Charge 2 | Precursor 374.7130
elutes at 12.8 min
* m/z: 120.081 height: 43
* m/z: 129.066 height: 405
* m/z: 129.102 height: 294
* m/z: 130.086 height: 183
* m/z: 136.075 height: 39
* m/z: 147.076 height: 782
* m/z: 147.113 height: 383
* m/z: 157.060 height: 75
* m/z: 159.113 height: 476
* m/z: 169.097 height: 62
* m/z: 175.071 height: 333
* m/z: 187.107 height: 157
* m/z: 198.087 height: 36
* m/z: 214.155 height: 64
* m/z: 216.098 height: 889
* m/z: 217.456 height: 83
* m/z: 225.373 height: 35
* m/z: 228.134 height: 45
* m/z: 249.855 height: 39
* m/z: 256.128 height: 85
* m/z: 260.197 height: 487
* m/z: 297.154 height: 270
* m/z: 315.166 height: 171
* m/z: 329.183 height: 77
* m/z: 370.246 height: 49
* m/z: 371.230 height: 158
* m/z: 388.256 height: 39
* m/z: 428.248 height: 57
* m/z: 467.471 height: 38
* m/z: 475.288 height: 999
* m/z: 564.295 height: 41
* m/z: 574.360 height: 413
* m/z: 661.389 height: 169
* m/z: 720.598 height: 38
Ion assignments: y1 +K at 147.11, y2 +I at 260.20, y3 +Q at 388.26, y4 +S at 475.29, y5 +V at 574.36, y6 +S at 661.39, b2 +SS at 175.07, y1-H2O at 129.10, y1-NH3 at 130.09, y3-H2O at 370.25, y3-NH3 at 371.23, b2-H2O at 157.06, b3-H2O at 256.13, a2 at 147.08, internal SV-CO at 159.11, internal SV-H2O at 169.10, internal SV at 187.11, internal SQ-H2O at 198.09, internal SQ at 216.10, internal VSQ-H2O at 297.15, internal VSQ at 315.17, internal SQI at 329.18, internal VSQI at 428.25
Peptide call: SSVSQIK
Assignment confidence: 99%
Lower-ranked matches: -
Chemical formula: C31H57N9O12
Calculated monoisotopic mass: 747.4127 Da
Mass error: -1.6 ppm
Matched intensity: 88%
Precursor neutral mass: 747.411 Da
Residues the ladder does not order: none

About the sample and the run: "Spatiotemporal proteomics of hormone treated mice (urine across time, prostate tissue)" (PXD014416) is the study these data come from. In terms of species, the sample is from Mus musculus. Digestion enzyme: trypsin. Spectra were acquired by HCD fragmentation; the instrument was Q Exactive.